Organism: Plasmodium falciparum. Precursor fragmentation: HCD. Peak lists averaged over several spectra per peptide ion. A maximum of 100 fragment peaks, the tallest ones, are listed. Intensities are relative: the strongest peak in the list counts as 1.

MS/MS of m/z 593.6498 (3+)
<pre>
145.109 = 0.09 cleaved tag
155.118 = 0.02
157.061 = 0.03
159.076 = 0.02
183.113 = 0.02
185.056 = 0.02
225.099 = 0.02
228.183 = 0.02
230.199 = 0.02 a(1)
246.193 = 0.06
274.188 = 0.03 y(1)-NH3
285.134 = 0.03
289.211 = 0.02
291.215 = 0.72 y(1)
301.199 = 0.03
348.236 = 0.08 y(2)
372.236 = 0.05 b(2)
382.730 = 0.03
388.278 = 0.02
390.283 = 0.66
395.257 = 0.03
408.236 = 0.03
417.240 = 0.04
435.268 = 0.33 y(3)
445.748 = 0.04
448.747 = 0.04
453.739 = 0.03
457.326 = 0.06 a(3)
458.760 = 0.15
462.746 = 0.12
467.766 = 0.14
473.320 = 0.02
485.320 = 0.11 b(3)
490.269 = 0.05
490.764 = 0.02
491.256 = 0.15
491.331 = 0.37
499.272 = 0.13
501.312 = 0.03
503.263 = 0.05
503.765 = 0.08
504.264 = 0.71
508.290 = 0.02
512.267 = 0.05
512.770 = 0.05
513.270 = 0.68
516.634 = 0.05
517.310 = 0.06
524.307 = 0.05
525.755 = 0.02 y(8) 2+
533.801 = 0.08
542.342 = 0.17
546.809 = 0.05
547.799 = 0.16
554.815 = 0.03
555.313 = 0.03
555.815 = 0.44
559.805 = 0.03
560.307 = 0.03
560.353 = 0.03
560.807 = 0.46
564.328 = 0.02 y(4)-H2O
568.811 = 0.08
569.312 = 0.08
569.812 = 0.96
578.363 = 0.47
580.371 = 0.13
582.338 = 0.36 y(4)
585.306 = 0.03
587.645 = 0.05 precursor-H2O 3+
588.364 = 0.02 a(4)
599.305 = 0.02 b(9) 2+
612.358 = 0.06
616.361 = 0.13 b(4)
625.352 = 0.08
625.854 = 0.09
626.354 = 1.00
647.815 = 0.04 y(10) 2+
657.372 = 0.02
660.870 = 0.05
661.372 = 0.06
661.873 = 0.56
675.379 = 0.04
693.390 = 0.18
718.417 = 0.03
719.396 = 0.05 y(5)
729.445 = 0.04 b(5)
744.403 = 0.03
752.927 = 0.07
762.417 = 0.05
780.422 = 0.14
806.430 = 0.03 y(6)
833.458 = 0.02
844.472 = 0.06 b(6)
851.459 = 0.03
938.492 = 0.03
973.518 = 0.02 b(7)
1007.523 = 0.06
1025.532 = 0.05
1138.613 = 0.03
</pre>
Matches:
1) (+144.10)-INIMIDESHFSGK(+144.10) [99%]
Modifications: an iTRAQ 4-plex tag on the N-terminus and an iTRAQ 4-plex tag on K13
Chemical formula: C73[13C]6H127N19[15N]2O23S
Theoretical neutral mass: 1777.9276 Da
Cleavages seen: 11 of 12
Residues the ladder does not order: I1-N2